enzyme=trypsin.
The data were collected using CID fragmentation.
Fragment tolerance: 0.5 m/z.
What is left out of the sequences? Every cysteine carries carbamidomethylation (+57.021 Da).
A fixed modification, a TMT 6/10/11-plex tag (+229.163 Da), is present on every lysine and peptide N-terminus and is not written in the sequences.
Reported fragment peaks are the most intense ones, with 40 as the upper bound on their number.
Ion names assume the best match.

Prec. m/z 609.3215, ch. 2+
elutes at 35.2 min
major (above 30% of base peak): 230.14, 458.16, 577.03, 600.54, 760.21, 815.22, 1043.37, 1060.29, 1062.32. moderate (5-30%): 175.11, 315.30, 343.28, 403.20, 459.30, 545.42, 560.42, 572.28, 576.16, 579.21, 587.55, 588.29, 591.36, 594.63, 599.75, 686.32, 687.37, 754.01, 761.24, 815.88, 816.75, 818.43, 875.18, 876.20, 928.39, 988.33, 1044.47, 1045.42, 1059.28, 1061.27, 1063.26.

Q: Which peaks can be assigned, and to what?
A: y_1 (175.11), y_3 (403.20), y_7 (760.21), y_8 (875.18), b_1 (343.28), b_2 (458.16), b_4 (572.28), b_5 (686.32), b_6 (815.22), b_7 (928.39), b_8 (1043.37), prec-H2O++ (600.54), b_2 isotope (459.30), y_7 isotope (761.24), y_8 isotope (876.20), b_8 isotope (1044.47)

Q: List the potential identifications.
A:
  IDGGNELDR 99%

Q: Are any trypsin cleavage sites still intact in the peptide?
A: No missed sites.